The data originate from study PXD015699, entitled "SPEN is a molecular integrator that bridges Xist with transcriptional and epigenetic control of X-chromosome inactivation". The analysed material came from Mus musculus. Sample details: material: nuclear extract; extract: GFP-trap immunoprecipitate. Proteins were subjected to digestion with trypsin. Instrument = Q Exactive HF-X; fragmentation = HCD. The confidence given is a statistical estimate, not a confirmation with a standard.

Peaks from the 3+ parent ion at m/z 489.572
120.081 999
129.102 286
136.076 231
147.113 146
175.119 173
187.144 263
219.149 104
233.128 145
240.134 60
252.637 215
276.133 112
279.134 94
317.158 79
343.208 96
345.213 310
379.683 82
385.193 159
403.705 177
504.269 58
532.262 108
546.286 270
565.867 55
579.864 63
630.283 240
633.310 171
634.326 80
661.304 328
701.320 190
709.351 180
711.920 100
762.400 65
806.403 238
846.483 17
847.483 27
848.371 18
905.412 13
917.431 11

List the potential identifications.
GGNRFEPYSNPTK
Estimated probability: 0.99
Could also be: none close

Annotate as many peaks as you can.
120.081 (F immonium), 129.102 (y1-18), 136.076 (Y immonium), 147.113 (y1), 345.213 (y3), 379.683 (b7^2), 385.193 (b4), 403.705 (y7^2), 504.269 (a5), 532.262 (b5), 546.286 (y5), 633.310 (a6), 661.304 (b6), 709.351 (y6), 806.403 (y7), 917.431 (y8-18)

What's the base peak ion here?
Assignment for m/z 120.081: F immonium, i.e. the immonium ion of phenylalanine.